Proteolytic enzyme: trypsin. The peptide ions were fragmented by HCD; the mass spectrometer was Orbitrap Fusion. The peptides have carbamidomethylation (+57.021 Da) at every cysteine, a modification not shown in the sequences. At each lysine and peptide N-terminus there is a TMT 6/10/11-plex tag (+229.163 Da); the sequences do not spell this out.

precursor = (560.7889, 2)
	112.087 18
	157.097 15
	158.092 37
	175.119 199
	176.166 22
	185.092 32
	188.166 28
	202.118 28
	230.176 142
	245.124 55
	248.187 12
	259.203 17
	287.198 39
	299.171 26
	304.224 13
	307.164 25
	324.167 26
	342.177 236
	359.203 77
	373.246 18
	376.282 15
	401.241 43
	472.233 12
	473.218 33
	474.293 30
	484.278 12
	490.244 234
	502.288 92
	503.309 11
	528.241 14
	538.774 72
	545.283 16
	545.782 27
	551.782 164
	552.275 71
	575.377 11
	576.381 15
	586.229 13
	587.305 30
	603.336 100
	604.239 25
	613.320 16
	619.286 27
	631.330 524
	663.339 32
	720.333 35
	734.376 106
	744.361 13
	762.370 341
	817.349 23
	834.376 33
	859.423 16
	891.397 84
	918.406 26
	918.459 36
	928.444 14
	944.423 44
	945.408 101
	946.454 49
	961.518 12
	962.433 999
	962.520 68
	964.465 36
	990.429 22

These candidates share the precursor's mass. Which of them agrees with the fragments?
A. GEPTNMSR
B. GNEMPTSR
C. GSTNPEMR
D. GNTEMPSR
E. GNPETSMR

Answer: D (GNTEMPSR).

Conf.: 99%
Interpreted peaks: {"112.087": "imm. R-NH3", "157.097": "int PS-CO", "158.092": "y1-NH3", "175.119": "y1", "185.092": "int PS", "245.124": "y2-NH3", "342.177": "y3-NH3", "359.203": "y3", "373.246": "a2", "401.241": "b2", "472.233": "y4-H2O", "473.218": "y4-NH3", "474.293": "a3", "484.278": "b3-H2O", "490.244": "y4", "502.288": "b3", "551.782": "precursor-H2O^2", "552.275": "precursor-NH3^2", "603.336": "a4", "613.320": "b4-H2O", "619.286": "y5", "631.330": "b4", "720.333": "y6", "734.376": "a5", "744.361": "b5-H2O", "762.370": "b5", "817.349": "y7-NH3", "834.376": "y7", "859.423": "b6", "918.459": "a7", "928.444": "b7-H2O", "946.454": "b7"}